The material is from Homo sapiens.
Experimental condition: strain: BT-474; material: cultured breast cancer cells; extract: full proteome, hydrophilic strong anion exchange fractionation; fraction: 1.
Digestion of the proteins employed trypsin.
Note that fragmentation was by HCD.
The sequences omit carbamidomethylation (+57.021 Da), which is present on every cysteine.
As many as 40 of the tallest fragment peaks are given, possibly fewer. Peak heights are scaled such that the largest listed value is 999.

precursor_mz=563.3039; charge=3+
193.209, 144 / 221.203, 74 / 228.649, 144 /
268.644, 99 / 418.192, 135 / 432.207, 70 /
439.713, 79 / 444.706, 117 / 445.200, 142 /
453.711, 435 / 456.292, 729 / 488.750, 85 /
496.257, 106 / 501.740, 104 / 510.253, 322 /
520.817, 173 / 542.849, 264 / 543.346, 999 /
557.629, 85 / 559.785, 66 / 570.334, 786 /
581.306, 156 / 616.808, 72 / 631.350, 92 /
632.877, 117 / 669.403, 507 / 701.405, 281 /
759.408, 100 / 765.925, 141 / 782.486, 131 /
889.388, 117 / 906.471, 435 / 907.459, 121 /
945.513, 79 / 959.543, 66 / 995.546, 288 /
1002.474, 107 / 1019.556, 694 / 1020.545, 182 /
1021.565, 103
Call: (carb)-NEHRPASALVNPLAR, probability 99%
Mass error: -0.9 ppm
Share of listed intensity explained: 51%
Bonds covered: 8 of 14
Neutral mass: 1686.890 Da
Order not shown by the fragments: R4-S7, P12-R15
Peak identities: 228.649 is y4(2+); 418.192 is b7(2+); 444.706 is b8-H2O(2+); 445.200 is b8-NH3(2+); 453.711 is b8(2+); 456.292 is y4; 501.740 is b9-NH3(2+); 510.253 is b9(2+); 557.629 is p-NH3(3+); 559.785 is b10(2+); 570.334 is y5; 616.808 is b11(2+); 632.877 is y12(2+); 669.403 is y6; 701.405 is y13(2+); 765.925 is y14(2+); 782.486 is y7; 889.388 is b8-NH3; 1002.474 is b9-NH3